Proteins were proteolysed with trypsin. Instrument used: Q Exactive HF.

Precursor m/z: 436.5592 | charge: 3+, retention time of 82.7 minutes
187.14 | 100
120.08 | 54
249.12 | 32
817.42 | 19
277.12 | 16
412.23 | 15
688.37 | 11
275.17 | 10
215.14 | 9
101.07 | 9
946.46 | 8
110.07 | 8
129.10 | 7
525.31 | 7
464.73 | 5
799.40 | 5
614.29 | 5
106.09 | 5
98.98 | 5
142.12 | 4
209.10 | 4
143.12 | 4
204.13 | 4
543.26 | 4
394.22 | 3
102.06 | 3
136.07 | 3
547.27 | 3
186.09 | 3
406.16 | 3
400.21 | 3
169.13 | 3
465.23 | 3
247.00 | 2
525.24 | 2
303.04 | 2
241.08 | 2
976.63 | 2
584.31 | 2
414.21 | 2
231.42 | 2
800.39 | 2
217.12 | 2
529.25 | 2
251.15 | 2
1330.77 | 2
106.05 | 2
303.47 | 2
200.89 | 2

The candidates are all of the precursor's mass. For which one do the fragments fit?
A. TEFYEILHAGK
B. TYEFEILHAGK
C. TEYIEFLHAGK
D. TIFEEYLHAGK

Answer: D, TIFEEYLHAGK.

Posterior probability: 0.99
Fragment annotation: y2 +GK 204.13 | y3 +A 275.17 | y4 +H 412.23 | y5 +L 525.31 | y6 +Y 688.37 | y7 +E 817.42 | y8 +E 946.46 | y9++ +F 547.27 | b2 +TI 215.14 | y1-H2O 129.10 | y4-H2O 394.22 | y7-H2O 799.40 | y7-NH3 800.39 | y7-H2O++ 400.21 | y8-H2O++ 464.73 | a2 187.14 | int. HA 209.10 | int. FE-CO 249.12 | int. LH 251.15 | int. FE 277.12 | int. FEE 406.16 | int. YLH 414.21 | int. EYLH 543.26 | imm E 102.06 | imm H 110.07 | imm F 120.08 | imm Y 136.07